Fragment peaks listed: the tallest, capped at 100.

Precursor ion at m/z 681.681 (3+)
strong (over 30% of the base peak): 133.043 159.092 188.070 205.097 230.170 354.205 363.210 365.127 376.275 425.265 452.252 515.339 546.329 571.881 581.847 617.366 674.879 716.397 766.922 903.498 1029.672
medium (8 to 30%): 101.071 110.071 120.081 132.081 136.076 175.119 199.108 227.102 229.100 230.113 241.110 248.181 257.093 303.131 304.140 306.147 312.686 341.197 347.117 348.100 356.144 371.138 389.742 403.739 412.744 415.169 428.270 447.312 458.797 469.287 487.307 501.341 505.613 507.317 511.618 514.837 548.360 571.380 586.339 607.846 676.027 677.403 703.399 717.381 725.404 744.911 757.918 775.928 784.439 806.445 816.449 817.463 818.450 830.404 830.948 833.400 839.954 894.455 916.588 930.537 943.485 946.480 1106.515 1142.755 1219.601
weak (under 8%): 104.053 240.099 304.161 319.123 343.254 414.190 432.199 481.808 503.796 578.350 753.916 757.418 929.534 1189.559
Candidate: [TMT6plex]-K[TMT6plex]FDIEAADTTQC[Carbamidomethyl]W
Certainty: 99%
Backbone bonds with an ion: 10 of 12
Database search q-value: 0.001
Stretches of unproven order: K1-D3
Peak labels:
| m/z | ion |
|---|---|
| 205.097 | y1 |
| 365.127 | y2 |
| 425.265 | b3²⁺ |
| 481.808 | b4²⁺ |
| 546.329 | b5²⁺ |
| 581.847 | b6²⁺ |
| 617.366 | b7²⁺ |
| 674.879 | b8²⁺ |
| 725.404 | b9²⁺ |
| 775.928 | b10²⁺ |
| 839.954 | b11²⁺ |
| 347.117 | y2-H2O |
| 716.397 | b9-H2O²⁺ |
| 766.922 | b10-H2O²⁺ |
| 830.948 | b11-H2O²⁺ |
| 101.071 | Q immonium |
| 120.081 | F immonium |
| 133.043 | C(cam) immonium |
| 159.092 | W immonium |
| 230.170 | intact tag |

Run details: This one is from Oceanidesulfovibrio marinus. The sample: run type: fraction series; strain: CS1; material: cells. Proteolysis was carried out with trypsin. These are HCD spectra acquired on Q Exactive Plus.